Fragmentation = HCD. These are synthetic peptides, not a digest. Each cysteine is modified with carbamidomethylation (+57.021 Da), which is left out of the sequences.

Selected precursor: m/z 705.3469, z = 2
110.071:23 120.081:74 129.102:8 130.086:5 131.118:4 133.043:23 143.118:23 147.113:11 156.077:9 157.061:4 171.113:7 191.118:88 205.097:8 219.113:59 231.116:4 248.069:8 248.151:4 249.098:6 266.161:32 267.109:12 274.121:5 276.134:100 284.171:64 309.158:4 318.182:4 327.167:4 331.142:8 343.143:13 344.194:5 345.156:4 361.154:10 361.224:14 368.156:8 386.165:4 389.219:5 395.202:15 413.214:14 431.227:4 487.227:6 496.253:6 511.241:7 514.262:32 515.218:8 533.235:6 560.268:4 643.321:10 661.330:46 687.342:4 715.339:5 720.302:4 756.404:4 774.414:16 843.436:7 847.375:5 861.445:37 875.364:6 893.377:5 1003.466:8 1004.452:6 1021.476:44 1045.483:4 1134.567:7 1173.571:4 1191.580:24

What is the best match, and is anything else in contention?
1. AFGLCSIFTEHK, firm

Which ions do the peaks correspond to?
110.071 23 Imm-H
120.081 74 Imm-F
129.102 8 y1-18
130.086 5 y1-17
131.118 4 unknown
133.043 23 Imm-C(cam)
143.118 23 internal GL-28
147.113 11 y1
156.077 9 unknown
157.061 4 unknown
171.113 7 internal GL
191.118 88 a2
205.097 8 internal FG
219.113 59 b2
231.116 4 unknown
248.069 8 internal CS
248.151 4 unknown
249.098 6 internal EH-18
266.161 32 y2-18
267.109 12 internal EH
274.121 5 internal LC
276.134 100 b3
284.171 64 y2
309.158 4 unknown
318.182 4 internal FGL
327.167 4 unknown
331.142 8 internal GLC
343.143 13 internal LCS-18
344.194 5 unknown
345.156 4 unknown
361.154 10 internal LCS
361.224 14 a4
368.156 8 internal TEH
386.165 4 unknown
389.219 5 b4
395.202 15 y3-18
413.214 14 y3
431.227 4 y7(2+)
487.227 6 unknown
496.253 6 y4-18
511.241 7 y8(2+)
514.262 32 y4
515.218 8 unknown
533.235 6 unknown
560.268 4 unknown
643.321 10 y5-18
661.330 46 y5
687.342 4 unknown
715.339 5 unknown
720.302 4 unknown
756.404 4 y6-18
774.414 16 y6
843.436 7 y7-18
847.375 5 unknown
861.445 37 y7
875.364 6 unknown
893.377 5 unknown
1003.466 8 y8-18
1004.452 6 y8-17
1021.476 44 y8
1045.483 4 unknown
1134.567 7 y9
1173.571 4 y10-18
1191.580 24 y10

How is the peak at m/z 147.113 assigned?
The signal at m/z 147.113 corresponds to y1, namely the last residue (K), charge 1+.